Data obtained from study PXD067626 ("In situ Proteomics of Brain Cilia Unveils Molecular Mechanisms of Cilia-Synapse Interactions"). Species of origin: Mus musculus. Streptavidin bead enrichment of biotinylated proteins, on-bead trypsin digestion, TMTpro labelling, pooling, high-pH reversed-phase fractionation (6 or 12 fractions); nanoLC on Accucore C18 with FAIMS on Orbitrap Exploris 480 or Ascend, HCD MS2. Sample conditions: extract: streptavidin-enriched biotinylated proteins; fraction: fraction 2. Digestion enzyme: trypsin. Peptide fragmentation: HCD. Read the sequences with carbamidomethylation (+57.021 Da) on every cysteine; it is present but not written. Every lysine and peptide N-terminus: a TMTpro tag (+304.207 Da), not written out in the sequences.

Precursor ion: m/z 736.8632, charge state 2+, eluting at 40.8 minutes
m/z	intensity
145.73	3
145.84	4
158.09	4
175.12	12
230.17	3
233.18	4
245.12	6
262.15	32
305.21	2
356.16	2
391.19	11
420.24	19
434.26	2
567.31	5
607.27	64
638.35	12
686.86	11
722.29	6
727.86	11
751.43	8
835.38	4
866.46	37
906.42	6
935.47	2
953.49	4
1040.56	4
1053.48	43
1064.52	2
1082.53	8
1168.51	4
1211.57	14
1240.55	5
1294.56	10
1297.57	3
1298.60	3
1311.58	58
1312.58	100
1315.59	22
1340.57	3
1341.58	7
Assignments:
175.12 y1
262.15 y2
391.19 y3
607.27 y5
722.29 y6
835.38 y7
906.42 y8
1053.48 y9
420.24 b1
567.31 b2
638.35 b3
751.43 b4
866.46 b5
953.49 b6
1082.53 b7
1211.57 b8
1298.60 b9
158.09 y1-NH3
245.12 y2-NH3
935.47 b6-H2O
1064.52 b7-H2O
727.86 precursor-H2O++
305.21 intact tag
Leading candidate: DFALDSEESR (near certain)
Bond coverage: 9 of 9
From protein: CCR4-NOT transcription complex subunit 1 (Cnot1, Q6ZQ08)
Protein positions: 1426-1435
Protein's organism: Mus musculus
Observed mass: 1471.712 Da